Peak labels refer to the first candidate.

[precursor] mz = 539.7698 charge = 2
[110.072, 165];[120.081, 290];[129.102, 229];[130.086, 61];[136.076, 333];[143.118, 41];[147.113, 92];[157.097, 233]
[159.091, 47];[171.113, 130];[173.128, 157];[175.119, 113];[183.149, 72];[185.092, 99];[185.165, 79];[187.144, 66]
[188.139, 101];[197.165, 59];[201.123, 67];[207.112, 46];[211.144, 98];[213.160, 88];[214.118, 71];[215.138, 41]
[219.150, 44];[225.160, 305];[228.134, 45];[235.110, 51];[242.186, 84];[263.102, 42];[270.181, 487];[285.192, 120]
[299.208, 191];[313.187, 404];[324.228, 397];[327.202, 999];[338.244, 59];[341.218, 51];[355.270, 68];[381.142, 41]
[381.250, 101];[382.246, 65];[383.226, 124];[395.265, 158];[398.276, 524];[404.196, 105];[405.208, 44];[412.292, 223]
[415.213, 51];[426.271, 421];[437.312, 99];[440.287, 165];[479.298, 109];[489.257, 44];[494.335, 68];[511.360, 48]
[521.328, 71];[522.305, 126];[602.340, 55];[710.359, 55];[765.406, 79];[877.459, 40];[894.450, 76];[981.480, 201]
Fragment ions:
ion	m/z
y1 +R	175.12
y3 +QW	489.26
y4 +I	602.34
y5 +Y	765.41
y6 +E	894.45
y7 +S	981.48
b2 +PS	185.09
a2	157.10
Imm-Y	136.08
Imm-W	159.09
Putative IDs:
- PSEYIQWR (prob. 90%)
Formula: C50H71N13O14 | Intensity explained: 14% | Bonds covered: 6 of 7 | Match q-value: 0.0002 | Precursor neutral mass: 1077.525 Da | Residues whose order the peaks leave open: Q6-W7

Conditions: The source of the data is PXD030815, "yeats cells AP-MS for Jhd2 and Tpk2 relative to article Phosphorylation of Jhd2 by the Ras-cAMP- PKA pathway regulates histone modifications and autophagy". Taxon: Saccharomyces cerevisiae. The study asks how glucose availability, via the Ras-cAMP-PKA pathway, regulates histone H3K4 trimethylation through phosphorylation of the demethylase Jhd2 by the PKA subunit Tpk2. Affinity purification-mass spectrometry of tagged Jhd2 and Tpk2 from yeast was used to find interacting proteins and to map Jhd2 phosphorylation sites (S321, S340). Experimental condition: material: affinity-purified protein complexes from cell lysate; medium: YPD rich medium; time: grown to OD600 1.0; extract: anti-FLAG or IgG bead affinity purification, on-bead trypsin digest. The proteins were cleaved with trypsin. Acquisition details: instrument Q Exactive HF, fragmentation HCD.